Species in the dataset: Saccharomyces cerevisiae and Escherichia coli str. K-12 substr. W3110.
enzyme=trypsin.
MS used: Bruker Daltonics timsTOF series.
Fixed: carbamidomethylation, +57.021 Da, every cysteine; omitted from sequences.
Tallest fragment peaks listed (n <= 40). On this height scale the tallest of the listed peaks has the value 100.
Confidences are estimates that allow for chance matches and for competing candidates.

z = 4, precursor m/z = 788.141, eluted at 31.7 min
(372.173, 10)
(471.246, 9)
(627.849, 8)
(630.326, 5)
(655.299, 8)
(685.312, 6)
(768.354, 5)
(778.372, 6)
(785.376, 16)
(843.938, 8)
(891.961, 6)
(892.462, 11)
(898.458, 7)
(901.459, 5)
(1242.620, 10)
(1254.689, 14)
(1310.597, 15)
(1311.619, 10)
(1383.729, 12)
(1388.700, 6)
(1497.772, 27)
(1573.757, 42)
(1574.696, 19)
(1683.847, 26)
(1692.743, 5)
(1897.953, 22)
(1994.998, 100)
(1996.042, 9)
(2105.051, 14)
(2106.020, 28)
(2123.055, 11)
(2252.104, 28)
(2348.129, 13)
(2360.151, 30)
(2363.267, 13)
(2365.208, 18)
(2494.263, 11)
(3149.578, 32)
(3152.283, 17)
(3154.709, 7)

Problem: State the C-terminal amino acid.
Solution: Arginine, i.e. R.

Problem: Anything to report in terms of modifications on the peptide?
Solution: Negative.

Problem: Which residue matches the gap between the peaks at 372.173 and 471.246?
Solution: They sit 99.073 apart, and that matches valine (V) (residue mass 99.068).

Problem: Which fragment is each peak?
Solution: 1254.689 -> y11 | 627.849 -> y11++ | 1383.729 -> y12 +E | 1497.772 -> y13 +N | 1683.847 -> y14 +W | 891.961 -> y15++ +V | 1897.953 -> y16 +D | 1994.998 -> y17 +P | 2123.055 -> y18 +Q | 2252.104 -> y19 +E | 2365.208 -> y20 +L | 2494.263 -> y21 +E | 372.173 -> b3 +LEE | 471.246 -> b4 +V | 785.376 -> b7 +NAE | 898.458 -> b8 +L | 2105.051 -> y18-H2O | 2106.020 -> y18-NH3 | 2348.129 -> y20-NH3 | 768.354 -> b7-NH3 | 892.462 -> y15++ 13C

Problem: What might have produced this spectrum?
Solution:
1) LEEVNAELEQPDVWNEPERAQALGKER - 99%

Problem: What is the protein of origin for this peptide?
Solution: Peptide chain release factor 2 (prfB, P66024, Escherichia coli), residues 34 to 60.

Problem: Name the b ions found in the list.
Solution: b3, b4, b7 and b8.